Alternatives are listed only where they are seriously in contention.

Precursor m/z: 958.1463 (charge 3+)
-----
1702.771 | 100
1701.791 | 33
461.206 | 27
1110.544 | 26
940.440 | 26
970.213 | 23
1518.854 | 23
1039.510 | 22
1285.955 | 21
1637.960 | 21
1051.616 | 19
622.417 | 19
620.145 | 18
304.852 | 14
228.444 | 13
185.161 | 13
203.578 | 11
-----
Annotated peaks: 940.440 -> y_7, 1039.510 -> y_8 +V, 1110.544 -> y_9 +A, 1701.791 -> y_14, 461.206 -> int PTFD
Leading candidate: QLISYPQEVIPTFDMAVNEIFFDR
How sure: 0.60

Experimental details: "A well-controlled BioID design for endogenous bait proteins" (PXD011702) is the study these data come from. Taxonomy: Homo sapiens. Conditions of this sample: strain: HCT116; material: cells; treatment: doxorubicin and biotin; dose: doxorubicin 1 µM; biotin 50 µM; time: 24 h; medium: McCoy's 5A with dialyzed FBS; extract: streptavidin enrichment of biotinylated proteins. Cleavage enzyme: trypsin. Note that the instrument was Q Exactive. Peaks come from MaxQuant's processed lists, in which most multiply charged fragments are given as 1+.